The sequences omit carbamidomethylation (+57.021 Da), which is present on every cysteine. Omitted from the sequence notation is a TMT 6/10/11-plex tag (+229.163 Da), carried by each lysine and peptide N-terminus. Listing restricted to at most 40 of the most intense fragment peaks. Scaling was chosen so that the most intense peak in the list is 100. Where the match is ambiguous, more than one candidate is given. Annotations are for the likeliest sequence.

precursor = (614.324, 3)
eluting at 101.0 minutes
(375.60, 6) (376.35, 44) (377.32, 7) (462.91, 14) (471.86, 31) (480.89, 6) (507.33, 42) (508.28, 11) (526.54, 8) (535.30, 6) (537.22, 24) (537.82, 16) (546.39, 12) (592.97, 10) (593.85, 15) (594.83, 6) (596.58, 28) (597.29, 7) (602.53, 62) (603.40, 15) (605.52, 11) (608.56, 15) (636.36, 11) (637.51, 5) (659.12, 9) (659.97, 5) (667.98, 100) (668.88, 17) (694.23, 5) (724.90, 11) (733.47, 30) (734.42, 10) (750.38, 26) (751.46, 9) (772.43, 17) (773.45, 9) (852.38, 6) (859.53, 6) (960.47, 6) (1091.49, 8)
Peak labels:
| m/z | ion |
|---|---|
| 376.35 | y1 |
| 377.32 | y1 M+1 |
| 471.86 | b8-H2O++ |
| 480.89 | b8++ |
| 507.33 | y2 |
| 508.28 | y2 M+1 |
| 535.30 | y7++ |
| 537.22 | b9-H2O++ |
| 546.39 | b9++ |
| 608.56 | prec-H2O+++ |
| 636.36 | y3 |
| 637.51 | y3 M+1 |
| 667.98 | b11++ |
| 733.47 | b12++ or y4-NH3 |
| 750.38 | y4 |
| 751.46 | y4 M+1 |
| 772.43 | b6 |
| 773.45 | b6 M+1 |
| 859.53 | b7 |
| 960.47 | b8 |
| 1091.49 | b9 |
Candidate peptides:
#1 ALDSGVSTMNEMK [99%]
PTMs: only the fixed ones | Molecular formula: C71[13C]8H135N17[15N]2O26S2 | Theoretical neutral mass: 1839.9476 Da | Share of listed intensity explained: 62% | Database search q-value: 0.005 | Termini: one end was not made by the enzyme | Order not fixed by the main ion series: A1-V6

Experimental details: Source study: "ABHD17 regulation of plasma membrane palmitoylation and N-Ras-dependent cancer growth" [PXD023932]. Organism: Homo sapiens. The digesting enzyme was trypsin. Fragmented using CID. Fragment masses are of low resolution, good to about 0.5 m/z.